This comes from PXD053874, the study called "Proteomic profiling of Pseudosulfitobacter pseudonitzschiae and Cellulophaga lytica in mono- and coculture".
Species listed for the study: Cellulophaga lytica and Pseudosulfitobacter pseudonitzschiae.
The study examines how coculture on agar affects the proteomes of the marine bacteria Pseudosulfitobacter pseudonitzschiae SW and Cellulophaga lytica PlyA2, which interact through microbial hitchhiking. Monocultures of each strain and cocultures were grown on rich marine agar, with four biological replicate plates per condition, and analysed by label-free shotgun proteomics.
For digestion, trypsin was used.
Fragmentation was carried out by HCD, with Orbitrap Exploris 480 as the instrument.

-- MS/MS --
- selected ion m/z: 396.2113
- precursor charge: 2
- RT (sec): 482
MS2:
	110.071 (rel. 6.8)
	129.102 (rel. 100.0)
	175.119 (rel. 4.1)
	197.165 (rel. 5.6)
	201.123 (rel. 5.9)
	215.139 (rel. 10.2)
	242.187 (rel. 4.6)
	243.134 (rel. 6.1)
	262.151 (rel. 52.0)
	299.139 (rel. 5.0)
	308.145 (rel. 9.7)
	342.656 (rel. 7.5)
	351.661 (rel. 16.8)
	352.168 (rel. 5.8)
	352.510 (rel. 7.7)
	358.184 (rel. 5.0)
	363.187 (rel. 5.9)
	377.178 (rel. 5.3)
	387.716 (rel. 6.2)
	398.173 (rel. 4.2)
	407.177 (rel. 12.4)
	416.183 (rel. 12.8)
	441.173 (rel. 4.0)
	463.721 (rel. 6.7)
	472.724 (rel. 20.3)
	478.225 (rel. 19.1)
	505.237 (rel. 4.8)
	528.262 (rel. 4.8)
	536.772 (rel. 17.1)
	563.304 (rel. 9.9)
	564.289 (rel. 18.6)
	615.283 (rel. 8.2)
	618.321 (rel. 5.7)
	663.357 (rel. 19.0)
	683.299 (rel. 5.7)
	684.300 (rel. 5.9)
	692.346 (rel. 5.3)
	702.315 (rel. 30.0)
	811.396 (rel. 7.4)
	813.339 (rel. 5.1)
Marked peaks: y3 +SEK 363.187, y5 +TV 563.304, y6 +E 692.346, y1-18 129.102, a2 201.123
Best candidate: VETVSEK [strong]
Modified residues: none; Formula: C33H58N8O14; Precursor error: +1.0 ppm; Backbone bonds with an ion: 3 of 6; Source protein: Large ribosomal subunit protein uL6 (rplF, F0RF07); Location: 122-128; Species: Cellulophaga lytica; Precursor neutral mass: 790.408 Da; Residues the ladder does not order: T3-V4, S5-K7
Probable second peptide in the scan: IKIESHTDSR/3 at m/z 395.88, with y1 175.119, b2 242.187, y2 262.151, y3 377.178, y4 478.225, y5 615.283, y6 702.315